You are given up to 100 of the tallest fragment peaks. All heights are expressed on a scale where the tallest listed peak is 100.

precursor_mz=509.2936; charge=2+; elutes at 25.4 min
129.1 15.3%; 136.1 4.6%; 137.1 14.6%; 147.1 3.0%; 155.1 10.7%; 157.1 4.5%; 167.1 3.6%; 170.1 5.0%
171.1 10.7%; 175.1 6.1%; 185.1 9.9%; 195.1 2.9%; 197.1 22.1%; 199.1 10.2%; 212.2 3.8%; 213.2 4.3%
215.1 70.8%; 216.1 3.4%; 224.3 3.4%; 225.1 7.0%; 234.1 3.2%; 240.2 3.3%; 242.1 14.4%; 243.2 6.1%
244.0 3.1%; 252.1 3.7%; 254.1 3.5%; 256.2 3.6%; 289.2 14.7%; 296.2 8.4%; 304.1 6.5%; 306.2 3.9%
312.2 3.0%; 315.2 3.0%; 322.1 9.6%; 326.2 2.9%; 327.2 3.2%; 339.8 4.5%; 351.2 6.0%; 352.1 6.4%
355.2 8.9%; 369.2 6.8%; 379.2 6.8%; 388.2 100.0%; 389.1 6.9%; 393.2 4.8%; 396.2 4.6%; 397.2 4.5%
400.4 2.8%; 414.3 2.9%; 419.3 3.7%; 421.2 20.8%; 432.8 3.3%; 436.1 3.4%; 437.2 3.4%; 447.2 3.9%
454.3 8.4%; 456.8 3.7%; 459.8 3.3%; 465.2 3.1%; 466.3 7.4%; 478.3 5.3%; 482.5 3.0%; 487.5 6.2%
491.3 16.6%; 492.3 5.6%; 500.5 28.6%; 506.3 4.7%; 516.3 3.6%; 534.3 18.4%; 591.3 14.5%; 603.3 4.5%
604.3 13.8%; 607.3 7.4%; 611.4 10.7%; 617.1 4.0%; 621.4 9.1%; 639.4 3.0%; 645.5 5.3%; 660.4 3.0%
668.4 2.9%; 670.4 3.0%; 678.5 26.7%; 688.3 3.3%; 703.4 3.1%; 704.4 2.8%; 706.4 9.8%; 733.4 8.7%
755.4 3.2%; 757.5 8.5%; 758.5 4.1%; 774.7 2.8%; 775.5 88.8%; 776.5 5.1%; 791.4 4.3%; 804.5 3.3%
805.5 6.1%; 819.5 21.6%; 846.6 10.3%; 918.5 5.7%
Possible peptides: {"EIPSHVLSK(+8.01)": "99%"}
PTMs: a heavy SILAC label on K9; Calculated monoisotopic mass: 1016.5746 Da; Mass error: -1.9 ppm; Matched intensity: 45%; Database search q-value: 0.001; Protein match: Elongin-C (ELOC, Q15369); Protein's organism: Homo sapiens; Measured neutral mass: 1016.573 Da
Fragment matches: 137.1 y1-H2O, 155.1 y1, 215.1 a2, 242.1 y2, 296.2 y5^2, 312.2 a3, 322.1 b3-H2O, 355.2 y3, 388.2 y7^2, 454.3 y4, 500.5 precursor-H2O^2, 591.3 y5, 660.4 y6-H2O, 678.5 y6, 757.5 y7-H2O, 775.5 y7

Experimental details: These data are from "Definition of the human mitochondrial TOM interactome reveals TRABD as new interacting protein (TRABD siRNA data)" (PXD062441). Organism of origin: Homo sapiens. Sample conditions: strain: HEK293 Flp-In T-REx; material: whole cell lysate; medium: SILAC DMEM high glucose with 10% dialyzed FBS; time: 72 h after siRNA transfection; silac mix: TRABD siRNA versus non-targeting siRNA. Digestion was done with trypsin. Note that the data were acquired on Orbitrap Ascend with HCD fragmentation. Fragment masses are of low resolution, good to about 0.5 m/z.